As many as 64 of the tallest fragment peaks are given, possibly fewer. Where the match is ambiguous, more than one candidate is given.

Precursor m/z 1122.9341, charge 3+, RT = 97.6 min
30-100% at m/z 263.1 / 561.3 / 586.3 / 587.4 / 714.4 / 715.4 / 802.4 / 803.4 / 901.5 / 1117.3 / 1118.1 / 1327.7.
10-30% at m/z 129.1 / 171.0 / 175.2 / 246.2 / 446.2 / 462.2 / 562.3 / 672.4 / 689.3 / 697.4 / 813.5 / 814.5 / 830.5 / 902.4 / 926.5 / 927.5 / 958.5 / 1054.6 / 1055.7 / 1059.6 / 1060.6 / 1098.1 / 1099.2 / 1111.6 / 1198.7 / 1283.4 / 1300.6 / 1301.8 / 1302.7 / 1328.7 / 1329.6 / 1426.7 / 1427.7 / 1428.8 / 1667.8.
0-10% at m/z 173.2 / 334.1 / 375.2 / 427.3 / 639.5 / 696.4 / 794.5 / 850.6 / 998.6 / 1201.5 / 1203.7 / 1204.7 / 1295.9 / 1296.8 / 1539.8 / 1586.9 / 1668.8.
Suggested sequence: SIGEYDVLRGIFTSEIGTKQITQSALLAEAR
Reliability: 0.99
Theoretical neutral mass: 3365.7831 Da; Mass error: -0.8 ppm; Matched intensity: 28%; Bonds covered: 15 of 30; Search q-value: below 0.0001; Neutral mass: 3365.780 Da; Order not fixed by the main ion series: S1-D6, V7-I11, F12-T13, S14-E15, G17-K19, S24-A25
Matched peaks: 175.2 y1, 246.2 y2, 375.2 y3, 446.2 y4, 672.4 y6, 830.5 y8, 958.5 y9, 1059.6 y10, 1300.6 y12, 1586.9 y15, 850.6 y16^2+, 639.5 y18^3+, 901.5 y25^3+, 1203.7 b11, 1667.8 b15, 1098.1 b20^2+, 998.6 b28^3+, 813.5 y8-17, 173.2 a2, 1117.3 precursor-18^3+, 814.5 y8-17 iso1, 1060.6 y10 iso1, 1204.7 b11 iso1, 1668.8 b15 iso1

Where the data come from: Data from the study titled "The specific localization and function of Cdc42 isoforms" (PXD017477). Material from Homo sapiens was analysed. The sample: strain: HEK; material: cell lysate; extract: GFP-Trap immunoprecipitation, on-bead trypsin/LysC digest; time: 2 days after transfection. Digested with trypsin. For these measurements the instrument was Orbitrap Fusion and fragmentation was done by HCD. Fragments were measured at unit resolution, so match them within 0.5 m/z.